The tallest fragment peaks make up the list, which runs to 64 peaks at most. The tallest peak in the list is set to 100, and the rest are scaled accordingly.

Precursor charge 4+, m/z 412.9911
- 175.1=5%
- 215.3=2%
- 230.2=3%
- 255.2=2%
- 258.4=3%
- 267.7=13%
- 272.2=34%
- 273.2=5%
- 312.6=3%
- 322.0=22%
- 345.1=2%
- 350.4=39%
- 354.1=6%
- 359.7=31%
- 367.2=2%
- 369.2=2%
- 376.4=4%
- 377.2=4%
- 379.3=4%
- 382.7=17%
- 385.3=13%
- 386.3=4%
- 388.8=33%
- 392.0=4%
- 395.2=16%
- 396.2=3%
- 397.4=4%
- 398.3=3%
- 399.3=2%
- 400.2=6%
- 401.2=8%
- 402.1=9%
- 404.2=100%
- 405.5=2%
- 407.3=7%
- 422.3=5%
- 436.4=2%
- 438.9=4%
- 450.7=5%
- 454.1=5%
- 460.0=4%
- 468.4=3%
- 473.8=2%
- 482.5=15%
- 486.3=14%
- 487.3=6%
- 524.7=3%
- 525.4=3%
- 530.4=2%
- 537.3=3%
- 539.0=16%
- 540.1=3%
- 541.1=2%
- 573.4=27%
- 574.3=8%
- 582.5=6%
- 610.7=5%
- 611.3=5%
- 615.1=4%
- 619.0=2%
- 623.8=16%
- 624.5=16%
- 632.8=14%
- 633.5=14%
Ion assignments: y1 +R 175.1; y2 +P 272.2; y3 +L 385.3; y4 +T 486.3; y5 +S 573.4; b5 2+ 482.5; b5 3+ 322.0; b6 2+ +I 539.0; b6 3+ 359.7; b7 3+ +S 388.8; b8 2+ or y10 2+ 632.8; y4 iso1 487.3; y5 iso1 574.3
Suggested sequence: (+229.16)-RREEYISTLPR
Match confidence: 99%
Chemical formula: C69[13C]4H122N21[15N]O21
Theoretical neutral mass: 1647.9259 Da
Error: +5.7 ppm
Explained intensity: 38%
Bond coverage: 6 of 10
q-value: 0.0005
Protein match: Rho GTPase-activating protein 5 (Arhgap5, P97393)
Taxon: Mus musculus
Neutral mass: 1647.935 Da

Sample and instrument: Sample origin: Mus musculus. The protease used was trypsin. Note that the data were acquired on LTQ Orbitrap Velos with CID fragmentation. Low-resolution MS/MS; allow 0.5 m/z on fragment masses.